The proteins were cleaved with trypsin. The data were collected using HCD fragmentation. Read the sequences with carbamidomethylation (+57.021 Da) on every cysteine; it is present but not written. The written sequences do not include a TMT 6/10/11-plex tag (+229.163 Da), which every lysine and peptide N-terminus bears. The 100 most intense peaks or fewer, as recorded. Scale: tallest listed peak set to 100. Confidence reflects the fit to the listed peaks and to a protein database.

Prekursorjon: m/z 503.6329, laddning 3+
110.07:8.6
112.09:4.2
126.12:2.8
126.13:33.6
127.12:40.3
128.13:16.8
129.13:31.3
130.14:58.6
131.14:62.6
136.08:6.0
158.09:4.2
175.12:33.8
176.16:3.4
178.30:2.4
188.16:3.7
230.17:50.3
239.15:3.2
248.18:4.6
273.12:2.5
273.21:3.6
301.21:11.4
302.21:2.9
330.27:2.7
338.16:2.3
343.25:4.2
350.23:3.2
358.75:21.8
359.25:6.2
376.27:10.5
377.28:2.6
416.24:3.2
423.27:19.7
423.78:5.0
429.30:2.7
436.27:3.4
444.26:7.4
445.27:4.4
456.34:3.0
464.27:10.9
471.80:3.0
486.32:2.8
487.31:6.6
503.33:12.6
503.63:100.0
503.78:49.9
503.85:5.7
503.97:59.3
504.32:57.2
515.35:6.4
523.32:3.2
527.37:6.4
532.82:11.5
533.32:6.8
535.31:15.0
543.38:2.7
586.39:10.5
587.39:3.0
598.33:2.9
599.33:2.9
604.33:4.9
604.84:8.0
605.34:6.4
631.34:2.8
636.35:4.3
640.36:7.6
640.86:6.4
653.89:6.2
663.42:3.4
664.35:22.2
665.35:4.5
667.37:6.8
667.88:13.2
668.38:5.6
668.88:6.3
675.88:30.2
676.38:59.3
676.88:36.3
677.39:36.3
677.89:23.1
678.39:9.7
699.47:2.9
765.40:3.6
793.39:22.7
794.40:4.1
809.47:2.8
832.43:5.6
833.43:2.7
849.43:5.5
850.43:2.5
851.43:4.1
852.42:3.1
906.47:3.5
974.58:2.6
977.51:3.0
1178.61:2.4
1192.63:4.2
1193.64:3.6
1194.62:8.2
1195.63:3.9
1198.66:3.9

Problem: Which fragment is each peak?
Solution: 175.12 = y1 +R, 358.75 = y4 2+ +LAK, 423.27 = y5 2+ +E, 974.58 = y6 +E, 523.32 = y7 2+ +A, 604.84 = y8 2+ +Y, 301.21 = b1 +A, 464.27 = b2 +Y, 535.31 = b3 +A, 664.35 = b4 +E, 793.39 = b5 +E, 906.47 = b6 +L, 977.51 = b7 +A, 158.09 = y1-NH3, 515.35 = y2-NH3, 586.39 = y3-NH3, 699.47 = y4-NH3, 273.21 = a1, 436.27 = a2, 636.35 = a4, 765.40 = a5, 503.63 = precursor 3+, 112.09 = R-NH3 immonium, 136.08 = Y immonium, 230.17 = whole tag, 126.12 = tag reporter, 126.13 = tag reporter, 127.12 = tag reporter, 128.13 = tag reporter, 129.13 = tag reporter, 130.14 = tag reporter, 131.14 = tag reporter, 302.21 = b1 isotope, 359.25 = y4 2+ isotope, 423.78 = y5 2+ isotope, 503.97 = precursor 3+ isotope, 587.39 = y3-NH3 isotope, 605.34 = y8 2+ isotope, 665.35 = b4 isotope, 794.40 = b5 isotope

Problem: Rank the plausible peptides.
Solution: AYAEELAKR
Est. probability: 99%